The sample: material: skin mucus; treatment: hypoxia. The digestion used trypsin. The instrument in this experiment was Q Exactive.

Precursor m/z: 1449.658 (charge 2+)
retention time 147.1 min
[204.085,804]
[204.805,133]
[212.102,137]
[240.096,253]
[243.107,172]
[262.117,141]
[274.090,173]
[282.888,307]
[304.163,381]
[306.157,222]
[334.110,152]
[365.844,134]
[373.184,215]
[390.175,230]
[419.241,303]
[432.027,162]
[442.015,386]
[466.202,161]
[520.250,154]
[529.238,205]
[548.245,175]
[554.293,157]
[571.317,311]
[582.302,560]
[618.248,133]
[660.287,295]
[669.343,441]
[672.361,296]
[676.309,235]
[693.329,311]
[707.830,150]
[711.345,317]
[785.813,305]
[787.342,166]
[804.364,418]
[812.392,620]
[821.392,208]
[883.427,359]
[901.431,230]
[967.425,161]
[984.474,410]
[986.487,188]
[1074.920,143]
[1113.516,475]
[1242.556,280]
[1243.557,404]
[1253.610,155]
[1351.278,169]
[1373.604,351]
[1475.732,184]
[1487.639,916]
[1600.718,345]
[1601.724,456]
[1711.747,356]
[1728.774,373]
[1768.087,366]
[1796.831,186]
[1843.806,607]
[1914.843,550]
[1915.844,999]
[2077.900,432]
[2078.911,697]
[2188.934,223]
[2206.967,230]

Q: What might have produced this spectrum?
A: VGFFNQQYADQLNMEETATEYLMR
Conf.: confident
Other possibilities: nothing close

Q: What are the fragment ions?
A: 306.16: y2, 419.24: y3, 582.30: y4, 711.35: y5, 812.39: y6, 883.43: y7, 984.47: y8, 1113.52: y9, 1242.56: y10, 1373.60: y11, 1487.64: y12, 1600.72: y13, 1728.77: y14, 1843.81: y15, 2077.90: y17, 304.16: b3, 693.33: b6, 821.39: b7, 1711.75: y14-NH3, 2188.93: y18-NH3, 548.25: b5-NH3, 676.31: b6-NH3, 804.36: b7-NH3, 967.43: b8-NH3, 243.11: internal NQ, 262.12: internal FN, 390.18: internal FNQ, 466.20: internal GFFN, 1243.56: y10 M+1, 1601.72: y13 M+1, 2078.91: y17 M+1

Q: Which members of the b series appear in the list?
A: b3, b6 and b7.

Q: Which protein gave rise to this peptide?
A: ATP-binding cassette sub-family F member 1 (ABCF1, A0A671U290), residues 696 to 719.

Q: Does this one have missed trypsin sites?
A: No missed sites.

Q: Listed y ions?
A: y2, y3, y4, y5, y6, y7, y8, y9, y10, y11, y12, y13, y14, y15 and y17.